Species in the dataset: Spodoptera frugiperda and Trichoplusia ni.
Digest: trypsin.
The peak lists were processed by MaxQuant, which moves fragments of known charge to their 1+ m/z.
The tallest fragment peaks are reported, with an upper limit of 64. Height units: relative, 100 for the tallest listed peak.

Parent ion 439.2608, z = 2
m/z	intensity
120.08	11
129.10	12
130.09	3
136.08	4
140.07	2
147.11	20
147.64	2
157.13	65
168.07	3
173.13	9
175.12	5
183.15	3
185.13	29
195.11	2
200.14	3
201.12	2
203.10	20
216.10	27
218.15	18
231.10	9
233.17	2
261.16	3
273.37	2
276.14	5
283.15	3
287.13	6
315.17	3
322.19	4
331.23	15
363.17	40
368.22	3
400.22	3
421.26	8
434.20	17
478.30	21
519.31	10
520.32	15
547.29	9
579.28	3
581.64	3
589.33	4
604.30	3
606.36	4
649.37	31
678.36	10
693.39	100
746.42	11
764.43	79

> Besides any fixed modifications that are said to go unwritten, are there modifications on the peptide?
The answer is no.

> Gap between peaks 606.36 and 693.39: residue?
A residue mass of 87.03, that of serine (S), matches the observed gap of 87.03.

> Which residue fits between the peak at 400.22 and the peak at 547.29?
Between the peaks lies a gap of 147.07, matching phenylalanine (F), for which the residue mass is 147.07.

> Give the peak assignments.
120.08 [imm(F)], 129.10 [y1-H2O], 130.09 [y1-NH3], 147.11 [y1], 157.13 [a2], 185.13 [b2], 200.14 [y2-H2O], 201.12 [y2-NH3], 216.10 [int(SQ)], 218.15 [y2], 233.17 [int(FI-CO)], 261.16 [int(FI)], 276.14 [int(QF)], 287.13 [int(ASQ)], 331.23 [y3], 363.17 [int(SQF)], 400.22 [b4], 434.20 [int(ASQF)], 478.30 [y4], 547.29 [b5], 589.33 [y5-NH3], 606.36 [y5], 693.39 [y6], 746.42 [y7-H2O], 764.43 [y7]

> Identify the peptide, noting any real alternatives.
1. LASQFIAK	0.99

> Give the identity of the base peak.
The ion at m/z 693.39 is y6, corresponding to the last 6 residues (SQFIAK), charge 1+.

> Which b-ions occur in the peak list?
b2, b4 and b5.

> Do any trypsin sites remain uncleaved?
Zero missed sites.

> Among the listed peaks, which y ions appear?
y1, y2, y3, y4, y5, y6 and y7.